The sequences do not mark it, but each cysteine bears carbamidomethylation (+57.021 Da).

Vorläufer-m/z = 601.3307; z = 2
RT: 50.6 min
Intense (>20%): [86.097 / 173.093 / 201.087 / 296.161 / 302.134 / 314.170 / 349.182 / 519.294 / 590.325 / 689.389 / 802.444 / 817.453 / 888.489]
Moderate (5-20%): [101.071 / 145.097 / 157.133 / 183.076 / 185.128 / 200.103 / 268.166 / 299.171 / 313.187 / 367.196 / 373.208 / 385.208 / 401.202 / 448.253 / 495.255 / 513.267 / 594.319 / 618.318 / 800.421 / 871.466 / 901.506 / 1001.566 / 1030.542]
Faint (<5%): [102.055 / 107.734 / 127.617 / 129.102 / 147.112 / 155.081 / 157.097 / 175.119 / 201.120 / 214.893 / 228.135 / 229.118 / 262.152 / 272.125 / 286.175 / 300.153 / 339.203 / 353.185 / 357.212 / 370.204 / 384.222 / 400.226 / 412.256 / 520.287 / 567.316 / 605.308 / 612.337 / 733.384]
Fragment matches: 175.119 y1 +R | 262.152 y2 +S | 349.182 y3 +S | 448.253 y4 +V | 519.294 y5 +A | 590.325 y6 +A | 689.389 y7 +V | 817.453 y8 +Q | 888.489 y9 +A | 1001.566 y10 +I | 201.087 b2 +EA | 314.170 b3 +I | 385.208 b4 +A | 513.267 b5 +Q | 612.337 b6 +V | 800.421 y8-NH3 | 400.226 y8-H2O(2+) | 871.466 y9-NH3 | 183.076 b2-H2O | 296.161 b3-H2O | 367.196 b4-H2O | 495.255 b5-H2O | 594.319 b6-H2O | 102.055 a1 | 173.093 a2 | 286.175 a3 | 357.212 a4 | 157.133 int. AI-CO | 185.128 int. AI | 200.103 int. AQ | 228.135 int. QV | 299.171 int. AQV | 313.187 int. IAQ | 384.222 int. AIAQ | 412.256 int. IAQV | 86.097 immonium L/I | 101.071 immonium Q
Peptide matches:
1. EAIAQVAAVSSR (confidence 0.99)
Chemical formula: C50H88N16O18
Precursor mass error: +0.5 ppm
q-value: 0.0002
Observed mass: 1200.647 Da
Likely co-fragmented peptide: TAEVLAVGEGTR (2+, m/z 601.82): 302.134 b3 | 401.202 b4 | 618.318 y6 | 802.444 y8 | 901.506 y9

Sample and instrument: Enzymatic digestion was performed using trypsin.